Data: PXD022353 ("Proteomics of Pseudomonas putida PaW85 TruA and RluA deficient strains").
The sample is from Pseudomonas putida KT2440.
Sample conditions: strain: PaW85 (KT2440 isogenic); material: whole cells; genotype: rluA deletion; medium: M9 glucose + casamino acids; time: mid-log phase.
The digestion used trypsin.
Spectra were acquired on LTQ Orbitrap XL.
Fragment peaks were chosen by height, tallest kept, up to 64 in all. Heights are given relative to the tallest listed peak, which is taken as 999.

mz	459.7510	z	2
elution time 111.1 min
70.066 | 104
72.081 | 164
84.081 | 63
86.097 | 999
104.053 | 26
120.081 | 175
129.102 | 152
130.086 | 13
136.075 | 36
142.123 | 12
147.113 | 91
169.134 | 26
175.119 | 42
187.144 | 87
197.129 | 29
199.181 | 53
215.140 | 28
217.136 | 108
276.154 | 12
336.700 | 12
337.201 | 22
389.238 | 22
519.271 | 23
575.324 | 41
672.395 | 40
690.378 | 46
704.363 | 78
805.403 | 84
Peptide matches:
1. LTEWLEK 0.99
Monoisotopic mass: 917.4858 Da; Mass error: +1.8 ppm; Bond coverage: 6 of 6; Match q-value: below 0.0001; Protein: Protein PilH (pilH, Q88D37); Residues: 17-23; Organism: Pseudomonas putida; Observed mass: 917.487 Da
Peak annotations: 147.113 [y1]; 276.154 [y2]; 389.238 [y3]; 575.324 [y4]; 704.363 [y5]; 805.403 [y6]; 215.140 [b2]; 129.102 [y1-H2O]; 130.086 [y1-NH3]; 197.129 [b2-H2O]; 187.144 [a2]; 84.081 [K-NH3 immonium]; 86.097 [L/I immonium]